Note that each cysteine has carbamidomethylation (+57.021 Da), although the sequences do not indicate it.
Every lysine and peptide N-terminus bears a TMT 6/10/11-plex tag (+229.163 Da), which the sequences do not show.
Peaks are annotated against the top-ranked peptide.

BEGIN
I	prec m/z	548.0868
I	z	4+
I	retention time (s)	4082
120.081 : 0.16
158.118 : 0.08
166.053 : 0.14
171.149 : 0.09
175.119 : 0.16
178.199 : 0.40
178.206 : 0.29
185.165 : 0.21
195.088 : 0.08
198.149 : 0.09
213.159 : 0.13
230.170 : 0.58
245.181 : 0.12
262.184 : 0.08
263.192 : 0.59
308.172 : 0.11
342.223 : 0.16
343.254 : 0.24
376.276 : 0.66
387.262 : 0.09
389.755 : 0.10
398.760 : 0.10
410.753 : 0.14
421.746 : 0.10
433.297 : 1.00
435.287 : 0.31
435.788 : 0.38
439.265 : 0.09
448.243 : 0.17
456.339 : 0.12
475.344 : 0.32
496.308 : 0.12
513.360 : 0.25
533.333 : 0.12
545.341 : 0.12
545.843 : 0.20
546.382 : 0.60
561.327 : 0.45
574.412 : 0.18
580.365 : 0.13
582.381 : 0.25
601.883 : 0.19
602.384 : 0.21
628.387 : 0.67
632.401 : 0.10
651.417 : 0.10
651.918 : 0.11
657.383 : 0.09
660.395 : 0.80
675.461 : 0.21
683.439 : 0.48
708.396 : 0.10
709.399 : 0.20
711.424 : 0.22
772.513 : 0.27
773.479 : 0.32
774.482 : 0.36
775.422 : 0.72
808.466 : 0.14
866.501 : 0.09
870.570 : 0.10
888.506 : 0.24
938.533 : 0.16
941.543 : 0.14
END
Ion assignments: 376.276 y1 +K | 433.297 y2 +G | 546.382 y3 +L | 683.439 y4 +H | 342.223 y4++ | 410.753 y5++ +H | 439.265 y6++ +G | 545.341 y8++ +VL | 601.883 y9++ +I | 651.417 y10++ +V | 343.254 b1 +L | 456.339 b2 +L | 513.360 b3 +G | 628.387 b4 +N[Deamidated] | 775.422 b5 +M[Oxidation] | 888.506 b6 +I | 711.424 b5-CH4SO | 308.172 int LGH | 230.170 cleaved tag | 602.384 y9++ isotope | 651.918 y10++ isotope
Possible peptides:
1. LLGN[Deamidated]M[Oxidation]IVIVLGHHLGK: 99%
Molecular formula: C95[13C]8H175N23[15N]2O24S
Calculated monoisotopic mass: 2188.3172 Da
Precursor error: +0.4 ppm
Intensity explained: 45%
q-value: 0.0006
Neutral mass: 2188.318 Da

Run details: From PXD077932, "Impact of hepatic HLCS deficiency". The sample was obtained from Mus musculus. Protease for the digest: trypsin. Fragment spectra were generated by HCD and measured on Orbitrap Fusion Lumos.